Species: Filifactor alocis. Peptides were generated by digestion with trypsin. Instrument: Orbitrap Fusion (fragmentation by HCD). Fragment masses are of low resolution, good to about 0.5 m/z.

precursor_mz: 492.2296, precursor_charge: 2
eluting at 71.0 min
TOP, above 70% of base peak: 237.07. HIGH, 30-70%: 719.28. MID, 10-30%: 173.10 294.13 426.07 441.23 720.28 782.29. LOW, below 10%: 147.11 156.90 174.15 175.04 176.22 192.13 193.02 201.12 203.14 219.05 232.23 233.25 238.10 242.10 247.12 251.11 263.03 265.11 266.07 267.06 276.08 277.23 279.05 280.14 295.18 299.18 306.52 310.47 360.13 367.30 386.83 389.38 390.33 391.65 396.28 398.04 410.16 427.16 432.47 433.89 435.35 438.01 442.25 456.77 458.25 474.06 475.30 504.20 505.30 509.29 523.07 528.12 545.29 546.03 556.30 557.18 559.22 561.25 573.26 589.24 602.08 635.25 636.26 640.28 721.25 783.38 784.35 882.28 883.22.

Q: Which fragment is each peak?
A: 147.11 = y1+, 294.13 = y2+, 441.23 = y3+, 556.30 = y4+, 279.05 = y4++, 719.28 = y5+, 882.28 = y6+, 265.11 = b2+, 247.12 = b2-H2O+, 237.07 = a2+, 557.18 = y4+ iso1, 720.28 = y5+ iso1, 883.22 = y6+ iso1

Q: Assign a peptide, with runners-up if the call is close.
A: {"TYYDFFK": "99%"}

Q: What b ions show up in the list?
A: b2.

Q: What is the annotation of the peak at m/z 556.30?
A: m/z: 556.30 | Ion: y4+ | Description: the last 4 residues (DFFK), charge 1+